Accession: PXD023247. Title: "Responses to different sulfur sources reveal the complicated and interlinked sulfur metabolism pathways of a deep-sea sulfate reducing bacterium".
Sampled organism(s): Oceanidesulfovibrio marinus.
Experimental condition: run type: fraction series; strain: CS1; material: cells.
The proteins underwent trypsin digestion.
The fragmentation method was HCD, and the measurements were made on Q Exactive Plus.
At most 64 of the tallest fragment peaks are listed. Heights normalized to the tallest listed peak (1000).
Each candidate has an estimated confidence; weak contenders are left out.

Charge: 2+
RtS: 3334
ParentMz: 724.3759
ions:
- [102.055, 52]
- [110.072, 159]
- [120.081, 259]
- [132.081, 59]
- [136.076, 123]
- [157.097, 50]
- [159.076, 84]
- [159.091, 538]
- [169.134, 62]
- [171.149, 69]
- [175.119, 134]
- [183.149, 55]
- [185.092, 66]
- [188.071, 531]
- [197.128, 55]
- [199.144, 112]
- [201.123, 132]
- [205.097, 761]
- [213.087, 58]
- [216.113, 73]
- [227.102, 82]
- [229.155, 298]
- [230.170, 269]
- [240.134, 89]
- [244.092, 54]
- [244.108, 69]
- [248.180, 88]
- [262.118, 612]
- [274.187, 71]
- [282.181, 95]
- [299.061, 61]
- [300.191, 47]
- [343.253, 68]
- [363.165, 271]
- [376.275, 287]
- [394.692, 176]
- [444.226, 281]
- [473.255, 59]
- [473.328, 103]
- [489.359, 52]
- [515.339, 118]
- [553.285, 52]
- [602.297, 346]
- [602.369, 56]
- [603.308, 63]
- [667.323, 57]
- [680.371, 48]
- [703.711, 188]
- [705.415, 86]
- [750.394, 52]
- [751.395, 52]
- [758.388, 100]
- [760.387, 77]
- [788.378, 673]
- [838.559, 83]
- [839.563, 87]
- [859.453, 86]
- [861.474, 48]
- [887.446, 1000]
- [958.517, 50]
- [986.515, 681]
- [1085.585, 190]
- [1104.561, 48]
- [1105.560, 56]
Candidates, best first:
* [TMT6plex]-NEEWVVVTGW | very strong
Formula: C65[13C]4H99N14[15N]O19; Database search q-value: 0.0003; Protein's organism: Oceanidesulfovibrio marinus; Termini: one end was not made by the enzyme; Stretches of unproven order: N1-E2
Peaks accounted for:
887.446 → b5
205.097 → y1
986.515 → b6
788.378 → b4
262.118 → y2
159.091 → Imm-W
602.297 → b3
444.226 → y4-H2O
363.165 → y3
230.170 → intact tag
1085.585 → b7
201.123 → internal VT
199.144 → internal VV
282.181 → internal VVT-H2O
859.453 → a5
159.076 → internal TG
760.387 → a4
171.149 → internal VV-CO
244.108 → y2-H2O
473.255 → b2
102.055 → Imm-E
958.517 → a6
300.191 → internal VVT